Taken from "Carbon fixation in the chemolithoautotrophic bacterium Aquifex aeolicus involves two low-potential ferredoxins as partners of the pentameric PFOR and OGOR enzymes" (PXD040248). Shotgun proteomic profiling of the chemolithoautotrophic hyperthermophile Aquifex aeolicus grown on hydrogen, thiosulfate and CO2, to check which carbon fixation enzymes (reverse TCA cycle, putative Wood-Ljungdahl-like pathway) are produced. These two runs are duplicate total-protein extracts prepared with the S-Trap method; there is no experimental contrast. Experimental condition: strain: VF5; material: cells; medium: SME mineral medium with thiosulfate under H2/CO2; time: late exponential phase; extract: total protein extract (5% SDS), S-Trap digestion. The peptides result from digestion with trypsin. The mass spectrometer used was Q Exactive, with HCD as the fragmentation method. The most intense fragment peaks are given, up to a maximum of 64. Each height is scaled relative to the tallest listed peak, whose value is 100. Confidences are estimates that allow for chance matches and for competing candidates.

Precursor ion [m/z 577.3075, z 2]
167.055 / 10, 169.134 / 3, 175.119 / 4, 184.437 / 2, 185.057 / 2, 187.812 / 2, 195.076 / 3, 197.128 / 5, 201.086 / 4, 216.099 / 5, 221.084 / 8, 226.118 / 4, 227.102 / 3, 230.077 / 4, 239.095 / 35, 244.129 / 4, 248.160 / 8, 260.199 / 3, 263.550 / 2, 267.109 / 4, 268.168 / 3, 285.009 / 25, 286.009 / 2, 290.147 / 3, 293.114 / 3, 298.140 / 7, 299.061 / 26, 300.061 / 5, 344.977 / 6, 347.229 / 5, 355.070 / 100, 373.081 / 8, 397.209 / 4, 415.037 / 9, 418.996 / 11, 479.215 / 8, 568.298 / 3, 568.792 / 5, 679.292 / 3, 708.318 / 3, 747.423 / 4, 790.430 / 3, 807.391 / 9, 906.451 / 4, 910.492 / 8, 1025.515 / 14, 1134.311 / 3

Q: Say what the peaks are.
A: [(248.160, "y2 +TK"), (347.229, "y3 +V"), (747.423, "y7"), (910.492, "y8 +Y"), (1025.515, "y9 +D"), (244.129, "b2 +KD"), (708.318, "b6"), (807.391, "b7 +V"), (906.451, "b8 +V"), (226.118, "b2-H2O"), (227.102, "b2-NH3"), (568.298, "precursor-H2O++"), (568.792, "precursor-NH3++")]

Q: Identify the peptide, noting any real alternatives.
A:
#1 KDYTEAVVTK, 0.99

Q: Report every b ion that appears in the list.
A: b2, b6, b7 and b8.

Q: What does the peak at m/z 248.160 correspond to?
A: Peak at m/z 248.160, assigned y2: the last 2 residues (TK), charge 1+.